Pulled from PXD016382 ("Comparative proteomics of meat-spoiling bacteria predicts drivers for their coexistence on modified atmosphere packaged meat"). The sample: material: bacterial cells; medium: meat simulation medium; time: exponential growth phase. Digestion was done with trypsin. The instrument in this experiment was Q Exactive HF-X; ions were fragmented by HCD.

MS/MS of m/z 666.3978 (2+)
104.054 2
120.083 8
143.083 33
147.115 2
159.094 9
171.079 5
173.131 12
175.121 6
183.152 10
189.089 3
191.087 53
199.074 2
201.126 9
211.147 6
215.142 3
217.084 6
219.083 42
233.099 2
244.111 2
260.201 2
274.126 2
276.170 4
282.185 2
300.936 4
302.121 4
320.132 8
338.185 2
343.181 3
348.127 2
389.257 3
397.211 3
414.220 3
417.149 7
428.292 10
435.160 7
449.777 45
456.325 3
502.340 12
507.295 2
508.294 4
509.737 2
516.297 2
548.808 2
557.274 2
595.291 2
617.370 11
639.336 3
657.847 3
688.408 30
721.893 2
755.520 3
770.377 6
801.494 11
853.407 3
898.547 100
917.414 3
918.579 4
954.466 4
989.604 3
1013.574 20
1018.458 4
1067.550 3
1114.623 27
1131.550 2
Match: VGWAYTLIPAIK [tentative]
Precursor neutral mass: 1330.781 Da
Explained peaks: 147.115 is y1+, 260.201 is y2+, 428.292 is y4+, 755.520 is y7+, 918.579 is y8+, 343.181 is b3+, 414.220 is b4+, 159.094 is W immonium